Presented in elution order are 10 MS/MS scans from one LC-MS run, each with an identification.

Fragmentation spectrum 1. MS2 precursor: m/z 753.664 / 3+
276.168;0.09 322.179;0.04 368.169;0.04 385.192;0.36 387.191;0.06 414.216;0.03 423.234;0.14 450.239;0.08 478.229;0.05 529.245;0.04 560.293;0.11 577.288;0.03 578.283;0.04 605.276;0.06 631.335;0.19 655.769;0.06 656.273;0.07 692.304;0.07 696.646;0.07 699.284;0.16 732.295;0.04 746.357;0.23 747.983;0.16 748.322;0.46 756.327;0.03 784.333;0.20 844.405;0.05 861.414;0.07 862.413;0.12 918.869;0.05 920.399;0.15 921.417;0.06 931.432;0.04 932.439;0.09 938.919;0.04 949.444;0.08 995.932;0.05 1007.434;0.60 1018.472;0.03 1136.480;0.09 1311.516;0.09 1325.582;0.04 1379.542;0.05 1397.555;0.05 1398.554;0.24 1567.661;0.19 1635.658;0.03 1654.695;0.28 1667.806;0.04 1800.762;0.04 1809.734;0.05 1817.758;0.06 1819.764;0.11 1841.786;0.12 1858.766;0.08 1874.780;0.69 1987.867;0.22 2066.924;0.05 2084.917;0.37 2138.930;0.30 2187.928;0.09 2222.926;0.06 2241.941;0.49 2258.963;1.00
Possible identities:
1. C[+71.0371]PIGYSGLSC[+71.0371]ESC[+71.0371]DAHFTR: 0.99
Bond coverage: 16 of 18
Matched peaks:
m/z 276.17: y2+
m/z 423.23: y3+
m/z 560.29: y4+
m/z 631.34: y5+
m/z 746.36: y6+
m/z 920.40: y7+
m/z 1007.43: y8+
m/z 1136.48: y9+
m/z 655.77: y10++
m/z 1397.56: y11+
m/z 699.28: y11++
m/z 1567.66: y13+
m/z 784.33: y13++
m/z 1654.70: y14+
m/z 1817.76: y15+
m/z 1874.78: y16+
m/z 1987.87: y17+
m/z 2084.92: y18+
m/z 385.19: b3+
m/z 605.28: b5+
m/z 692.30: b6+
m/z 862.41: b8+
m/z 949.44: b9+
m/z 918.87: b16++
m/z 1379.54: y11-H2O+
m/z 2066.92: y18-H2O+
m/z 844.41: b8-H2O+
m/z 931.43: b9-H2O+
m/z 747.98: precursor-NH3+++
m/z 2258.96: precursor+
m/z 656.27: y10++ iso1

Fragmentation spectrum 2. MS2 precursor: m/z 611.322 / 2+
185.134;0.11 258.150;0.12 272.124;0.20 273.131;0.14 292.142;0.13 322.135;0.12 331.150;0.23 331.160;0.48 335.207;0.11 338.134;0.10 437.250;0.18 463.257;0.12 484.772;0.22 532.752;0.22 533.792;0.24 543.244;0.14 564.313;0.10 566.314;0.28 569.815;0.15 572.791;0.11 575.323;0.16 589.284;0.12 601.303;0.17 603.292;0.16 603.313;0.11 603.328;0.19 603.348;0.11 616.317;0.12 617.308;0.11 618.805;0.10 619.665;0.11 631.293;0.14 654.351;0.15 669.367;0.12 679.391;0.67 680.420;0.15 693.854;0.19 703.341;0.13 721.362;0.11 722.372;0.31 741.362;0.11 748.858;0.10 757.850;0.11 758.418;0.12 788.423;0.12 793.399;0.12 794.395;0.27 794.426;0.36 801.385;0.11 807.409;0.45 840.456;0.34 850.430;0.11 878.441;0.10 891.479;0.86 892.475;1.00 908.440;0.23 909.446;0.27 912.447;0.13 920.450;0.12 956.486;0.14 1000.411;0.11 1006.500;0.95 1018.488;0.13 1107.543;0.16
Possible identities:
1. SKDPDILFMR: 0.99
Bond coverage: 5 of 9
Matched peaks:
m/z 566.31: y4+
m/z 679.39: y5+
m/z 794.43: y6+
m/z 891.48: y7+
m/z 1006.50: y8+
m/z 331.16: b3+
m/z 543.24: b5+
m/z 272.12: b5++

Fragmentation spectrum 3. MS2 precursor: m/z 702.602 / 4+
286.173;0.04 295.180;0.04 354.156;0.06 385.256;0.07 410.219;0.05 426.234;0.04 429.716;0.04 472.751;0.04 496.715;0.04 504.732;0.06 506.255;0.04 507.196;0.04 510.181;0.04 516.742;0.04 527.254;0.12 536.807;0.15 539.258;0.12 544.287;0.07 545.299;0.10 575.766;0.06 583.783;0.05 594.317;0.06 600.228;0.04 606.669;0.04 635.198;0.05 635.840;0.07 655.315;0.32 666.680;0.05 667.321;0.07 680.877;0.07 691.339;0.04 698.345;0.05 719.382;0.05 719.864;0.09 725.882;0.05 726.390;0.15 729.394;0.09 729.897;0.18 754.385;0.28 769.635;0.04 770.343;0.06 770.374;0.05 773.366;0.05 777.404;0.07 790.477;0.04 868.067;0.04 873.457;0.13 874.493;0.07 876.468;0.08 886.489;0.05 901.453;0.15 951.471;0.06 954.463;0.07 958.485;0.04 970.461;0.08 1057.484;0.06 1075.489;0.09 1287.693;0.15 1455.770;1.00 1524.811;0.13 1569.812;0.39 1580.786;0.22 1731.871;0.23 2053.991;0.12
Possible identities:
1. ARPSDQVFC[+71.0371]YNPATDSWSAVRPLR: 0.90
Bond coverage: 8 of 23
Matched peaks:
m/z 385.26: y3+
m/z 1455.77: y13+
m/z 1569.81: y14+
m/z 2053.99: y17+
m/z 527.25: b5+
m/z 655.32: b6+
m/z 754.39: b7+
m/z 901.45: b8+
m/z 1075.49: b9+
m/z 719.38: y13-H2O++
m/z 1057.48: b9-H2O+
m/z 726.39: a7+
m/z 873.46: a8+
m/z 698.35: precursor-NH3++++

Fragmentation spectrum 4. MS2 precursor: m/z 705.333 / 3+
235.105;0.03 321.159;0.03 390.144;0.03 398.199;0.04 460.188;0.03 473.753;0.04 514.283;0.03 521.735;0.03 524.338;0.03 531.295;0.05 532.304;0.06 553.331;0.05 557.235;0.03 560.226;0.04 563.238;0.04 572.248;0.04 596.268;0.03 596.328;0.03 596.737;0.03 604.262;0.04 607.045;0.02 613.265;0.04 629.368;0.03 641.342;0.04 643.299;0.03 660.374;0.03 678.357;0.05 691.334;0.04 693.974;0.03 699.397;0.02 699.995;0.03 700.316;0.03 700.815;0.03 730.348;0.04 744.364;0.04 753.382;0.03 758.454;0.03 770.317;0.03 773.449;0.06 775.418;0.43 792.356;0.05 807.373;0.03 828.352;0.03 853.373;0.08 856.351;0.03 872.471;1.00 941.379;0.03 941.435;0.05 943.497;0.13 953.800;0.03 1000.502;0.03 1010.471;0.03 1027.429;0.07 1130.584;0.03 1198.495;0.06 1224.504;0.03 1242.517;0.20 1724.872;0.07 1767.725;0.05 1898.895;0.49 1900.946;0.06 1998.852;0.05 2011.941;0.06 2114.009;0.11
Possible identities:
1. SQC[+71.0371]LEDHTWAPPFPIC[+71.0371]K: 0.99
Bond coverage: 6 of 16
Matched peaks:
m/z 321.16: y2+
m/z 531.30: y4+
m/z 775.42: y6+
m/z 872.47: y7+
m/z 1898.90: y15+
m/z 390.14: b3+
m/z 1242.52: b10+
m/z 792.36: b13++
m/z 941.44: y15-NH3++
m/z 1224.50: b10-H2O+

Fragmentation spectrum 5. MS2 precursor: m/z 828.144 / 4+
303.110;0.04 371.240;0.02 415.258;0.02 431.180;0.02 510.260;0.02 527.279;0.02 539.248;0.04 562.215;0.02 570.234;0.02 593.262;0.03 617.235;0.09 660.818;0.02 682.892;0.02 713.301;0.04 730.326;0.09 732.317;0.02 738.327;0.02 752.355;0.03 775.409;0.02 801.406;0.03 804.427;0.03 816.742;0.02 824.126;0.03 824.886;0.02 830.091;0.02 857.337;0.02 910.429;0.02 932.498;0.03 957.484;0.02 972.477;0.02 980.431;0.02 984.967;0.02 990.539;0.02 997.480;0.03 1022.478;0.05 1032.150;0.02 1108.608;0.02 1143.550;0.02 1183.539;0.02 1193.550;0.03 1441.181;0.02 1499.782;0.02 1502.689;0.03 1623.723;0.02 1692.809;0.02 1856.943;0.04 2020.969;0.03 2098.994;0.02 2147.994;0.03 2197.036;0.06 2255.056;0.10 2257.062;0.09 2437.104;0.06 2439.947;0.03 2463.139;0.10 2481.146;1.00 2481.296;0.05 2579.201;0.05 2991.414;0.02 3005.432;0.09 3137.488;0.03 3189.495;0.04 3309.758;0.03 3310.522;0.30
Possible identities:
1. C[+71.0371]QQEGLVPEGGVEEERDHWQQFYFLSK: 0.90
Bond coverage: 7 of 26
Matched peaks:
m/z 804.43: y6+
m/z 932.50: y7+
m/z 2255.06: y18+
m/z 752.36: y18+++
m/z 2481.15: y20+
m/z 303.11: b2+
m/z 617.24: b5+
m/z 730.33: b6+
m/z 1183.54: y19-H2O++
m/z 2463.14: y20-H2O+
m/z 713.30: b6-NH3+

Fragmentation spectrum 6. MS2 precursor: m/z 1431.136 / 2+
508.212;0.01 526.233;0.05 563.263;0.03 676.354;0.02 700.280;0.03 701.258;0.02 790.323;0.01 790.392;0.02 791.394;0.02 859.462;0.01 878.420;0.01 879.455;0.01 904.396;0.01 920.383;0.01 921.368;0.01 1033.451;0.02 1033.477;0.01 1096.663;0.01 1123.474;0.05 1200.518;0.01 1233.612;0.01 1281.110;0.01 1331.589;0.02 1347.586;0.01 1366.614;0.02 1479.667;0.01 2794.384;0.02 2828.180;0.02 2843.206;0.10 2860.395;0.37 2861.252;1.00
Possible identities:
1. EAQNTC[+71.0371]AMLTTFNEIDMSNIQEMR: 0.90
Bond coverage: 6 of 23
Matched peaks:
m/z 563.26: y4+
m/z 676.35: y5+
m/z 790.39: y6+
m/z 1479.67: y12+
m/z 1366.61: y23++
m/z 1033.45: b9+
m/z 526.23: b5-H2O+
m/z 700.28: b6-H2O+
m/z 701.26: b6-NH3+

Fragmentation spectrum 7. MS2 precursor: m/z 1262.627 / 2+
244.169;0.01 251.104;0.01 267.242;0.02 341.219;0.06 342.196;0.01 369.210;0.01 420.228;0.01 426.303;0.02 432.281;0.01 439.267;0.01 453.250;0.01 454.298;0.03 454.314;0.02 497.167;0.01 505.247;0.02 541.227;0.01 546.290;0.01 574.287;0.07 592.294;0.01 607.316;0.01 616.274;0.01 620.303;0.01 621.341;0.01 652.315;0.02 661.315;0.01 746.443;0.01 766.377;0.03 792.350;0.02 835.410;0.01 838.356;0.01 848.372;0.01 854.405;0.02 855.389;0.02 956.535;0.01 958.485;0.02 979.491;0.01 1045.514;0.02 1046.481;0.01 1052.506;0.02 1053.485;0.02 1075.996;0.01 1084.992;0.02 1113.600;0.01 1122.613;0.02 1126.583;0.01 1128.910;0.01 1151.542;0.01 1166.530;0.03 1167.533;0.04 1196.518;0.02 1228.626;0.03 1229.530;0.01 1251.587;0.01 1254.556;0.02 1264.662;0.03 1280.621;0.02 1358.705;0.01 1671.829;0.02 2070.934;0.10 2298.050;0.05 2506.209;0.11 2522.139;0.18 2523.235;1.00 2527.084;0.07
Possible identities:
1. LINLPEDYSSLINQASNFSC[+71.0371]PK: 0.90
Bond coverage: 10 of 21
Matched peaks:
m/z 244.17: y2+
m/z 505.25: y4+
m/z 652.32: y5+
m/z 1166.53: y10+
m/z 2070.93: y18+
m/z 2298.05: y20+
m/z 341.22: b3+
m/z 454.30: b4+
m/z 958.49: b8+
m/z 1045.51: b9+
m/z 1358.71: b12+
m/z 1671.83: b15+
m/z 1228.63: b11-NH3+
m/z 426.30: a4+
m/z 1167.53: y10+ iso1

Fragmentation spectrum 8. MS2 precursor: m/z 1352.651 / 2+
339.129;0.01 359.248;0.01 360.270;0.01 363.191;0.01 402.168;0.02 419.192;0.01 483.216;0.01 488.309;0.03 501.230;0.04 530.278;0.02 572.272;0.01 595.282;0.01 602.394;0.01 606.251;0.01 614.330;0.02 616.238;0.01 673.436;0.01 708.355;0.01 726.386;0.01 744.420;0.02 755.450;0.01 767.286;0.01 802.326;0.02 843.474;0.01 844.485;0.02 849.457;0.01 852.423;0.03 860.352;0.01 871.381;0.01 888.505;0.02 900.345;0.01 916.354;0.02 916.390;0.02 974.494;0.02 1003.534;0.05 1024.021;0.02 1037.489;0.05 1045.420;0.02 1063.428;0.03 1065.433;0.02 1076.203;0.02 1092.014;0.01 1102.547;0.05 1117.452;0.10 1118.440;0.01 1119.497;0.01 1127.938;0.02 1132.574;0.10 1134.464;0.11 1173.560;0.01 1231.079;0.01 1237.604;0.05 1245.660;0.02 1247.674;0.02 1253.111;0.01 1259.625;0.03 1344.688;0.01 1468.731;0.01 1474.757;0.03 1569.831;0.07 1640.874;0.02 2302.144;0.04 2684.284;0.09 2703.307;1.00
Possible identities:
1. TTSDLLLVM[+15.9949]SNLYSLNAGSLTMSEK: 0.90
Bond coverage: 8 of 24
Matched peaks:
m/z 363.19: y3+
m/z 595.28: y5+
m/z 708.36: y6+
m/z 852.42: y8+
m/z 1037.49: y10+
m/z 1237.60: y12+
m/z 744.42: b7+
m/z 843.47: b8+
m/z 1132.57: y11-H2O+
m/z 1173.56: b11-H2O+

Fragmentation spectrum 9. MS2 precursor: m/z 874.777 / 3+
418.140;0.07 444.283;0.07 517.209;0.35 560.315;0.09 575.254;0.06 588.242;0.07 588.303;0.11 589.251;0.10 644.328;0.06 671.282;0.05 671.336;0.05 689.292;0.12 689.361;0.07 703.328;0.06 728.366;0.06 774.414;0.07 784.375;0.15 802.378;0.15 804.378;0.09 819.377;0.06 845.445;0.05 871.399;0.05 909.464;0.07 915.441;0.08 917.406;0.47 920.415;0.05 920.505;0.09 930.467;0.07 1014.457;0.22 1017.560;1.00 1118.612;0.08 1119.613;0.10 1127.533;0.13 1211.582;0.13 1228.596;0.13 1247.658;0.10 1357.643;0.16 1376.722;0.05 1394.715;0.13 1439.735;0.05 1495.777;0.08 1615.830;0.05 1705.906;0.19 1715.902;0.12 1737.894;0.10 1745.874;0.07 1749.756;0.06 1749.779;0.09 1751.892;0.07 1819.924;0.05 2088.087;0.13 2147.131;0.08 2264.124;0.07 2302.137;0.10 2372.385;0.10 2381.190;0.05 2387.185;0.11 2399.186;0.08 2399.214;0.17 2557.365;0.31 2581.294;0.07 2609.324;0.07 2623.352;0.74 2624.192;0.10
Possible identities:
1. C[+71.0371]ENVATLDPITFETPESFISLPK: 0.99
Bond coverage: 14 of 22
Matched peaks:
m/z 444.28: y4+
m/z 920.51: y8+
m/z 1017.56: y9+
m/z 1118.61: y10+
m/z 1247.66: y11+
m/z 1394.72: y12+
m/z 1495.78: y13+
m/z 1705.91: y15+
m/z 418.14: b3+
m/z 517.21: b4+
m/z 588.24: b5+
m/z 689.29: b6+
m/z 802.38: b7+
m/z 917.41: b8+
m/z 1014.46: b9+
m/z 1127.53: b10+
m/z 1228.60: b11+
m/z 1376.72: y12-H2O+
m/z 689.36: y12-NH3++
m/z 2088.09: y19-H2O+
m/z 671.28: b6-H2O+
m/z 784.38: b7-H2O+
m/z 1357.64: b12-H2O+
m/z 588.30: internal PITFE
m/z 1119.61: y10+ iso1

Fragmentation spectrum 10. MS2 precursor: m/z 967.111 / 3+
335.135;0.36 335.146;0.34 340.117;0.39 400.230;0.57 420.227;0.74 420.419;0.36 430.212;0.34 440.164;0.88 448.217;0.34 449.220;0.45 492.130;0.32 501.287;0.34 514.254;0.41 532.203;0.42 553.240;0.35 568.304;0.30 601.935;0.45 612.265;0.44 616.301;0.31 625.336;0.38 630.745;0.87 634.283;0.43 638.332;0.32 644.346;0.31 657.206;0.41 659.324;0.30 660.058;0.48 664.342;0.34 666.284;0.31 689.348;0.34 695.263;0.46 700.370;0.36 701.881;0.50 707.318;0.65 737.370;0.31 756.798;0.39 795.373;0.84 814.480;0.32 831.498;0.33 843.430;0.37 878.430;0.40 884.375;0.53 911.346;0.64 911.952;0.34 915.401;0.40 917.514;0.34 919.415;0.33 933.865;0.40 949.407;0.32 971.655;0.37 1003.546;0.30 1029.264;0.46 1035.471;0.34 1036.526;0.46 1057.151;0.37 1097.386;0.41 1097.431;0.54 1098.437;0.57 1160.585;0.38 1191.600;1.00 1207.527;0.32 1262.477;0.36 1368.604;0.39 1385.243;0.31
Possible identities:
1. [-17.0265]-QPGC[+71.0371]LLEQLVLYDIYWSEEM[+15.9949]EDR: 0.90
Bond coverage: 8 of 22
Matched peaks:
m/z 695.26: y5+
m/z 911.35: y7+
m/z 1097.43: y8+
m/z 630.75: y9++
m/z 440.16: b4+
m/z 553.24: b5+
m/z 795.37: b7+
m/z 1036.53: b9+
m/z 1098.44: y8+ iso1

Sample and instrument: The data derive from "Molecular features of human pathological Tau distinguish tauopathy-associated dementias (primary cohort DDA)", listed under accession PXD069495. Material from Homo sapiens was analysed. Conditions of this sample: material: cerebral cortex; clinical group: Alzheimer disease; extract: sarkosyl-insoluble fraction. Cleavage enzyme: trypsin. Instrument of acquisition: timsTOF Pro.